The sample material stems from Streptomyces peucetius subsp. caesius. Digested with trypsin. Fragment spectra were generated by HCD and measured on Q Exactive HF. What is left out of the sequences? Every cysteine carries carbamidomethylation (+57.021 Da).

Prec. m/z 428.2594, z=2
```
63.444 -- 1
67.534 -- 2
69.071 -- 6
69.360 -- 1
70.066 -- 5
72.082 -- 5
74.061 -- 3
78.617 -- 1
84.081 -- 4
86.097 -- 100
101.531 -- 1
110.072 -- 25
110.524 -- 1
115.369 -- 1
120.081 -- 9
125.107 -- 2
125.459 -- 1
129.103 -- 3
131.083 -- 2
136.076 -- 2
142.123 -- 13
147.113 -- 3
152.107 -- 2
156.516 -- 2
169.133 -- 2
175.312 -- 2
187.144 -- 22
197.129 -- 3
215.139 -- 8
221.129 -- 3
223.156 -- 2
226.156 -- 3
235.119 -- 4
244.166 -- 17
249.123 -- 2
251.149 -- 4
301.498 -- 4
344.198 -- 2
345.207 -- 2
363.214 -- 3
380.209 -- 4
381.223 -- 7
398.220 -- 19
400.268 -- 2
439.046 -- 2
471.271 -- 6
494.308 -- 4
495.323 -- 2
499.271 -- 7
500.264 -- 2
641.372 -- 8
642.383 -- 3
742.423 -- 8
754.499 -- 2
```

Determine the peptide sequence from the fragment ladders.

Given a precursor m/z of 428.2594 and a charge of 2+, the neutral mass equals 854.504 Da.

From the C-terminus, the y series, with water plus one proton (19.018) as its origin:
y1 147.113: +128.095 = K
y2 244.166: +97.053 = P
y3 381.223: +137.057 = H
y4 494.308: +113.085 = L/I
y5 641.372: +147.064 = F
y6 742.423: +101.051 = T
What is left from the last y ion to MH+: 113.09 = L/I

For the matched peptide, ITFLHPK, the calculated mass is 854.501 Da. Telling L from I takes more than these masses.

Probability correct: 99%
Assignments: 70.066 Imm-P, 74.061 Imm-T, 84.081 Imm-K-NH3, 86.097 Imm-L/I, 110.072 Imm-H, 120.081 Imm-F, 129.103 y(1)-H2O, 147.113 y(1), 187.144 a(2), 197.129 b(2)-H2O, 215.139 b(2), 221.129 int(TF-CO), 223.156 int(LH-CO), 226.156 y(2)-H2O, 235.119 int(HP), 244.166 y(2), 249.123 int(TF), 251.149 int(LH), 344.198 b(3)-H2O, 363.214 y(3)-H2O, 381.223 y(3), 398.220 int(FLH), 494.308 y(4), 641.372 y(5), 742.423 y(6)